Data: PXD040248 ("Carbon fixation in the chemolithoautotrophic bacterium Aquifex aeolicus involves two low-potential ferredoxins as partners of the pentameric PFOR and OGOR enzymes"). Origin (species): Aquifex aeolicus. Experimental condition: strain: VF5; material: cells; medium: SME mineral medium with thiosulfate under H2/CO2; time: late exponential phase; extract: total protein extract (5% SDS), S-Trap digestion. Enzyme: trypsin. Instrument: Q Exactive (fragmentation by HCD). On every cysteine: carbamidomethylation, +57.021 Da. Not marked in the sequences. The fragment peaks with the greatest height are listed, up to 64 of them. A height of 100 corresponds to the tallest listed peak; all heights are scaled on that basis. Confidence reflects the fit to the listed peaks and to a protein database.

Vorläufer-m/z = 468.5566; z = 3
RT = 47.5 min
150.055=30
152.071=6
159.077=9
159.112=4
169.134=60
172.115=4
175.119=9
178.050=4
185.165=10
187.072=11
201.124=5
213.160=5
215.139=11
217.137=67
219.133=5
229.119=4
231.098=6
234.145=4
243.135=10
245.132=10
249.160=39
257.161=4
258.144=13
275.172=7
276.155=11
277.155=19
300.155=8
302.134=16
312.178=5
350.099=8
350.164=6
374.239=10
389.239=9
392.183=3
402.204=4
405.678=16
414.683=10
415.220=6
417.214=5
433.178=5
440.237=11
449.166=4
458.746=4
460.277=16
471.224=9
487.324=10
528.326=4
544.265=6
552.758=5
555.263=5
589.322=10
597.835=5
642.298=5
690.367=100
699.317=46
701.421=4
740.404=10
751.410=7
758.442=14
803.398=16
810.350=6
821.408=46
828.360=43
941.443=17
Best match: ADLYLEGSDQHR
Est. probability: 0.99
Mods: none
Precursor mass error: +0.2 ppm
Bonds covered: 10 of 11
Protein: Isoleucine--tRNA ligase (ileS, O66651)
Position in protein: 578-589
Protein's organism: Aquifex aeolicus
Identified fragments: a2 = 159.08, y1 = 175.12, b2 = 187.07, b3 = 300.16, y2 = 312.18, y6 2+ = 350.16, int. DLY = 392.18, y7-H2O 2+ = 405.68, y7 2+ = 414.68, y3 = 440.24, y8 2+ = 471.22, y9 2+ = 552.76, y4 = 555.26, y5 = 642.30, y6 = 699.32, y7-H2O = 810.35, y7 = 828.36, y8 = 941.44
Likely interfering peptide: IMTEALEK (2+), giving b2 = 245.13, y2 = 276.16, y3 = 389.24, y4 = 460.28, y5 = 589.32, y6 = 690.37, y7 = 821.41